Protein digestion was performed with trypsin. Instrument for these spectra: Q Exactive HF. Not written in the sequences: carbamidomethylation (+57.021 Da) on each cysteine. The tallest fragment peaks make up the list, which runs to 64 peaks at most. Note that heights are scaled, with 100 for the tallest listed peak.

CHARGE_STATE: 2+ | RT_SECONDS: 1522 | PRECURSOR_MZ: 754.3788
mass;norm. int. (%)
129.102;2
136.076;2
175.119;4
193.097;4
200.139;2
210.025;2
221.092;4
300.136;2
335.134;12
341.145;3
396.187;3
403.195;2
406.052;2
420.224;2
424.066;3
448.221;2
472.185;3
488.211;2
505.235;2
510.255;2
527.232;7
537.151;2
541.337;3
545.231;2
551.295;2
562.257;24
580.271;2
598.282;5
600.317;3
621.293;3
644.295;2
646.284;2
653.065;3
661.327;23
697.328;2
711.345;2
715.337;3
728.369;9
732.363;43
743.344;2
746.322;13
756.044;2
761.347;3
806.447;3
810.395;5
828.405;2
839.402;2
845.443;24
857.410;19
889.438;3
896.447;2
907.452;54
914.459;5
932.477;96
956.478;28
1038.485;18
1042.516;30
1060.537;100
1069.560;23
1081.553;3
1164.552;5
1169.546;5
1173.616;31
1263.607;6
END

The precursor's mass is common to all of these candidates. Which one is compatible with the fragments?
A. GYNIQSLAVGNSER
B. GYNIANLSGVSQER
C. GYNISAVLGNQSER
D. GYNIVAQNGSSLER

A, GYNIQSLAVGNSER.

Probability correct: 99%
Explained peaks: y10 1060.537, y9 932.477, y7 732.363, y11 1173.616, y5 562.257, y8 845.443, y6 661.327, b3 335.134, a2 193.097, b2 221.092, y1 175.119, y7-17 715.337, b4 448.221, a4 420.224, immonium Y 136.076, y5-17 545.231, b6-17 646.284, y4 505.235, y4-17 488.211, y6-17 644.295